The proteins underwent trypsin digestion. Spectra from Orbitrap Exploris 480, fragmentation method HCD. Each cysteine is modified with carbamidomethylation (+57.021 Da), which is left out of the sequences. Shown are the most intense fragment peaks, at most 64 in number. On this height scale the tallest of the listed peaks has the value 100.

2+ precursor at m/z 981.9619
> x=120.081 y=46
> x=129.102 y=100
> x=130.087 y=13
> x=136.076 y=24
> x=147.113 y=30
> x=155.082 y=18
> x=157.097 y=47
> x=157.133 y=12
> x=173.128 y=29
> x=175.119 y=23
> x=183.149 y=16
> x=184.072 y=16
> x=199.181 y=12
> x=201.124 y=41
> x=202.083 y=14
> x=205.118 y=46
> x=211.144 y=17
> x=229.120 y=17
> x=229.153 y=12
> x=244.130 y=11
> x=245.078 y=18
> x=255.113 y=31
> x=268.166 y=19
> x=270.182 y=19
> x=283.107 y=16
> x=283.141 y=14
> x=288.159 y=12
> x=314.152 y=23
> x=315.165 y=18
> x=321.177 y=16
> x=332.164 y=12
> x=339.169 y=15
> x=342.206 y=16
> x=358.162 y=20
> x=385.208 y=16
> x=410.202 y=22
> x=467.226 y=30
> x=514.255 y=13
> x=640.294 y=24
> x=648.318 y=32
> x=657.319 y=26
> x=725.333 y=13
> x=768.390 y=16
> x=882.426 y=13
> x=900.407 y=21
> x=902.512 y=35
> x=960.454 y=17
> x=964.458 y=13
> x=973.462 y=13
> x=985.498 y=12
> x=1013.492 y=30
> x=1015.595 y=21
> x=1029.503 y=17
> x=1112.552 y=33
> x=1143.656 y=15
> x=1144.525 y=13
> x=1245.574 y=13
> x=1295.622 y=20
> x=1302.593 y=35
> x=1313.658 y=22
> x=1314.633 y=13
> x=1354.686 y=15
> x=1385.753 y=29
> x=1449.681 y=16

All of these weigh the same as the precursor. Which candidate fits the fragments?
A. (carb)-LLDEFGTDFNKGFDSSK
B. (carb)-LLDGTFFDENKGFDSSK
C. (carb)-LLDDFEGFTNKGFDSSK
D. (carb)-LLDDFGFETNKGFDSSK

The answer is (carb)-LLDEFGTDFNKGFDSSK, option A. Counting the matched b and y ions gives 15 for A, 8 for B, 8 for C and 8 for D.

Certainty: 0.90
Peak assignments:
* 120.081 = immonium F
* 129.102 = a1
* 130.087 = y1-NH3
* 147.113 = y1
* 157.097 = b1
* 270.182 = b2
* 321.177 = y3
* 358.162 = internal LDE
* 385.208 = b3
* 514.255 = b4
* 640.294 = y6
* 725.333 = y13++
* 768.390 = y7
* 882.426 = y8
* 1029.503 = y9
* 1144.525 = y10
* 1245.574 = y11
* 1302.593 = y12
* 1449.681 = y13